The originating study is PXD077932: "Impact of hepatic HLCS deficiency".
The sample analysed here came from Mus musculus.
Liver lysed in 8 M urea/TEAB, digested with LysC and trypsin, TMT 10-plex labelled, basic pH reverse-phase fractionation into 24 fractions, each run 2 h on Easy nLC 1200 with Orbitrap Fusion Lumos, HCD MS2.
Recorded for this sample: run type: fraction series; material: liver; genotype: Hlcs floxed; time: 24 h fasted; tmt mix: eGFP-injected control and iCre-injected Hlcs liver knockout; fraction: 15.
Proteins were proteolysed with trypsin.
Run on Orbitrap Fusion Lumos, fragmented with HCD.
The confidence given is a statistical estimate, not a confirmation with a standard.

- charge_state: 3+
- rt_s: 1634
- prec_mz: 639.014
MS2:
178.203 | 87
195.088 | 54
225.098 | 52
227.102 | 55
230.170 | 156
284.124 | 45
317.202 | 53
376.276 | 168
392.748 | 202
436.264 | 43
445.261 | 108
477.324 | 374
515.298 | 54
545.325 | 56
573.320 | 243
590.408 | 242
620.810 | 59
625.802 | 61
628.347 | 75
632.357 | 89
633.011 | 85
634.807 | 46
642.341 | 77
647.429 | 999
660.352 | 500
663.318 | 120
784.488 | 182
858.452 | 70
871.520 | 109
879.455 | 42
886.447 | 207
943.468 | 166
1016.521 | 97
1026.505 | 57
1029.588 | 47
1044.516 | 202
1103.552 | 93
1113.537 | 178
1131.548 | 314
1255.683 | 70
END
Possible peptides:
1. (+229.16)-SQQSPEGTSHGLTK(+229.16), probability 99%
Monoisotopic mass: 1914.0212 Da
Intensity explained: 97%
Cleavages seen: 12 of 13
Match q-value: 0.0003
Organism: Mus musculus
Order not shown by the fragments: P5-E6
Interpreted peaks: 376.276 is y1, 477.324 is y2, 590.408 is y3, 647.429 is y4, 784.488 is y5, 392.748 is y5^2+, 871.520 is y6, 436.264 is y6^2+, 1029.588 is y8, 515.298 is y8^2+, 1255.683 is y10, 628.347 is y10^2+, 317.202 is b1, 445.261 is b2, 573.320 is b3, 660.352 is b4, 886.447 is b6, 943.468 is b7, 1044.516 is b8, 1131.548 is b9, 634.807 is b10^2+, 663.318 is b11^2+, 642.341 is b4-18, 1026.505 is b8-18, 1113.537 is b9-18, 625.802 is b10-18^2+, 545.325 is a3, 632.357 is a4, 858.452 is a6, 1016.521 is a8, 1103.552 is a9, 633.011 is prec-18^3+, 195.088 is int(HG), 225.098 is int(SH), 227.102 is int(PE), 284.124 is int(PEG), 230.170 is cleaved tag